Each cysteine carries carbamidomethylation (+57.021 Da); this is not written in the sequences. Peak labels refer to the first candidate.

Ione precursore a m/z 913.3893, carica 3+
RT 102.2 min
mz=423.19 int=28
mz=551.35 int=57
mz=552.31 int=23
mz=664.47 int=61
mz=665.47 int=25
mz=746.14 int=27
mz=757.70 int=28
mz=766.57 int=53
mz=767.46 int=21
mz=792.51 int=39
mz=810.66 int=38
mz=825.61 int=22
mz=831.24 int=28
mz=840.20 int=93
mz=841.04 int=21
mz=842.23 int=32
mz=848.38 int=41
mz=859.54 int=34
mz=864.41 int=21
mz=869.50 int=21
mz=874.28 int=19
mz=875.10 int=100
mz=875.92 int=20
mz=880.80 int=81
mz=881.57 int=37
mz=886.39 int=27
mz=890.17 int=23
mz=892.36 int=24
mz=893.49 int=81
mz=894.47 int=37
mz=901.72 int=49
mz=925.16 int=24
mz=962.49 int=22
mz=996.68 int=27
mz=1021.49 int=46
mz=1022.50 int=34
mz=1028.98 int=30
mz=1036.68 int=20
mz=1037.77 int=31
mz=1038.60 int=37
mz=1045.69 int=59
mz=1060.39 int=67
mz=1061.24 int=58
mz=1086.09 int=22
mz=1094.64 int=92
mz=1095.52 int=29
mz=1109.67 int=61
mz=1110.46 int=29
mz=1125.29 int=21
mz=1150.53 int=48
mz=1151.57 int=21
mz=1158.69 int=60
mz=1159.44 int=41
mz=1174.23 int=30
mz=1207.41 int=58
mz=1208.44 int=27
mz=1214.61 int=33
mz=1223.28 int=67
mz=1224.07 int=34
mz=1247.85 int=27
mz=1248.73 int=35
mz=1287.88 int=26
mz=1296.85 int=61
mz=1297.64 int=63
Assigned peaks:
y3 +EFK: 423.19
y4 +Q: 551.35
y5 +I: 664.47
y6 +Q: 792.51
y7 +T: 893.49
y8 +Q: 1021.49
y9 +E: 1150.53
y10 +F: 1297.64
y12++ +SM(ox): 766.57
y13++ +F: 840.20
b9: 1060.39
b10 +F: 1207.41
b14++: 859.54
b17++ +QTQ: 1037.77
b18++ +I: 1094.64
b19++ +Q: 1158.69
b20++ +E: 1223.28
b21++ +F: 1296.85
b9-H3PO4: 962.49
b13-H3PO4++: 746.14
b15-H3PO4++: 874.28
b16-H3PO4++: 925.16
b18-H3PO4++: 1045.69
b19-H3PO4++: 1109.67
b20-H3PO4++: 1174.23
b21-H3PO4++: 1247.85
p-H3PO4+++: 880.80
y4 isotope: 552.31
y5 isotope: 665.47
y7 isotope: 894.47
y8 isotope: 1022.50
y9 isotope: 1151.57
b10 isotope: 1208.44
Possible identities:
* RIEGGS(ph)S(ph)NVFSM(ox)FEQTQIQEFK | 0.75
* RIEGGS(ph)SNVFS(ph)M(ox)FEQTQIQEFK | 0.15
* RIEGGSS(ph)NVFS(ph)M(ox)FEQTQIQEFK | 0.10
The site of the modification is ambiguous.
Measured neutral mass: 2737.146 Da

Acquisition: Organism(s): Mus musculus. The sample: material: heart; extract: phosphopeptide enrichment (Fe-IMAC); method: LTQ Orbitrap Velos, CID ion trap MS/MS. Digestion: trypsin. Fragmentation: CID. Fragment tolerance: 0.5 m/z.